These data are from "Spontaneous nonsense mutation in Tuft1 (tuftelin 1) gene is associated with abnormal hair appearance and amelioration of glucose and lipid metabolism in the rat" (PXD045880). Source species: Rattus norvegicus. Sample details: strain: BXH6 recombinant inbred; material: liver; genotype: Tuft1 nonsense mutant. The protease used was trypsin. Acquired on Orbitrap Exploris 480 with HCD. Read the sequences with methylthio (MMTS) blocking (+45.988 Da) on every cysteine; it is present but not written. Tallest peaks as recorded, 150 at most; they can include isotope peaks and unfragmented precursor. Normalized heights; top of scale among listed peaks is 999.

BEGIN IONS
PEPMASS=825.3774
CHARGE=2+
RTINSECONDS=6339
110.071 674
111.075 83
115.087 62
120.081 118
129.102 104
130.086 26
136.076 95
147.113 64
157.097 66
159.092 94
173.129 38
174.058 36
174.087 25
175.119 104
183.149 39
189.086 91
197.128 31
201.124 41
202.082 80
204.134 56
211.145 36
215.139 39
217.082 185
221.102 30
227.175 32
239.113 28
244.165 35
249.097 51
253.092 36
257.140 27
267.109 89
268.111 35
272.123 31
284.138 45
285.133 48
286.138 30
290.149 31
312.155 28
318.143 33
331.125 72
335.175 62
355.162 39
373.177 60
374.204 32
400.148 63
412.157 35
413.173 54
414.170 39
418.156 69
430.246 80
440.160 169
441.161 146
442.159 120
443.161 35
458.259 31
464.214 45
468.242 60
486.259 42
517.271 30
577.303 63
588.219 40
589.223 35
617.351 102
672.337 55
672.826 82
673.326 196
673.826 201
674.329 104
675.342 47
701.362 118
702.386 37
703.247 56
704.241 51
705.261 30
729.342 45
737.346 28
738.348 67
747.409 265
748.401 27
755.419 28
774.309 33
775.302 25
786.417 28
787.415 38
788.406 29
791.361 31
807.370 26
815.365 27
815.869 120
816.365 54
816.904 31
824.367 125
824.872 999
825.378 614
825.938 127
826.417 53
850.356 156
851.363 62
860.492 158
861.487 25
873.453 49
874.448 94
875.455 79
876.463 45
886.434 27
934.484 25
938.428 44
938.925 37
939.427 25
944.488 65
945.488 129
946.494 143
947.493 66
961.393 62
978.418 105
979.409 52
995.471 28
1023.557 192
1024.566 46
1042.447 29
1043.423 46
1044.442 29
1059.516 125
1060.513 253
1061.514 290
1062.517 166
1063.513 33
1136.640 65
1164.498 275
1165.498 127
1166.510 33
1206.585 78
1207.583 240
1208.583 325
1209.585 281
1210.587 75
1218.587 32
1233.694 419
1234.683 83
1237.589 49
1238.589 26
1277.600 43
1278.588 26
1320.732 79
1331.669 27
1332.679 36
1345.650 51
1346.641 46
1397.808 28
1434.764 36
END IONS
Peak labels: {"147.113": "y1", "430.246": "y3", "517.271": "y4", "701.362": "y6", "850.356": "y7", "978.418": "y8", "1164.498": "y9", "1277.600": "y10", "157.097": "b2", "272.123": "b3", "373.177": "b4", "486.259": "b5", "672.337": "b6", "130.086": "y1-NH3", "961.393": "y8-NH3", "355.162": "b4-H2O", "468.242": "b5-H2O", "129.102": "a2", "458.259": "a5", "825.378": "prec++", "159.092": "imm W", "851.363": "y7 isotope", "1165.498": "y9 isotope", "1166.510": "y9 2nd isotope"}
Top hit: GVDTLWQCPSSPWK
Certainty: 0.99
Mods: only the fixed ones; Chemical formula: C74H108N18O21S2; Precursor mass error: +1.5 ppm; Explained intensity: 18%; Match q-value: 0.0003; Protein match: Scavenger receptor cysteine-rich type 1 protein M130 (Cd163, A0A0G2JVY2); Precursor neutral mass: 1648.740 Da; Stretches of unproven order: G1-V2, P9-S10, P12-W13
Apparently also in the isolation window: SENSPLYIGILEMGK [z=2] - y2 204.134, b2 217.082, b3 331.125, y3 335.175, b4 418.156, y4 464.214, y5 577.303, y7 747.409, b7 791.361, y8 860.492, y9 1023.557, y10 1136.640, y11 1233.694, y12 1320.732, y13 1434.764